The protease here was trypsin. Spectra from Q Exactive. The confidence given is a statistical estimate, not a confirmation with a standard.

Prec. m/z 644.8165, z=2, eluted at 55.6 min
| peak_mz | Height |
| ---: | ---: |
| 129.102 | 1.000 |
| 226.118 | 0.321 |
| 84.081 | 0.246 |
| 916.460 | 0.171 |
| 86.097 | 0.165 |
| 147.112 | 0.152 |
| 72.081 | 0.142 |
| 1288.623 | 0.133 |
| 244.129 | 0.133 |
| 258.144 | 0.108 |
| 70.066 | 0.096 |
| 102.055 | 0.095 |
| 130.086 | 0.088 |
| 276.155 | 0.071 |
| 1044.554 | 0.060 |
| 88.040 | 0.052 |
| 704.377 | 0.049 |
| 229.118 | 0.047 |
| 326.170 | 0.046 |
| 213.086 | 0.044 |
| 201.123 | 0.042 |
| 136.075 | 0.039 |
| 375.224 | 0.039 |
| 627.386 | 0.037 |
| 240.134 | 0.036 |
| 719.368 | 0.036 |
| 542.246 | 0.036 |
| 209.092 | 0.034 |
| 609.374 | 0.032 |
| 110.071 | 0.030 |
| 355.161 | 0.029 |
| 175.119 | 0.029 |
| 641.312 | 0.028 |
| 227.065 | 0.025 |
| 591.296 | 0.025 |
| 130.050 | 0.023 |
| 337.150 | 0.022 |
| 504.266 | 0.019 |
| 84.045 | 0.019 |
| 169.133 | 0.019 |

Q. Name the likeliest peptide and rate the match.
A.
1. [Acetyl]-SDKPDLSEVEK (very high, 99%)

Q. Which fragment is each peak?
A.
- y1-18, 129.102
- imm(K-17), 84.081
- y8, 916.460
- imm(L/I), 86.097
- y1, 147.112
- imm(V), 72.081
- p, 1288.623
- y2-18, 258.144
- imm(P), 70.066
- a1, 102.055
- y1-17, 130.086
- y2, 276.155
- y9, 1044.554
- imm(D), 88.040
- y6, 704.377
- int PDL, 326.170
- y3, 375.224
- int PDLSE, 542.246
- b3-18, 355.161
- int PDLSEV, 641.312
- b2-18, 227.065
- y5, 591.296
- b1, 130.050
- y4, 504.266
- imm(E-18), 84.045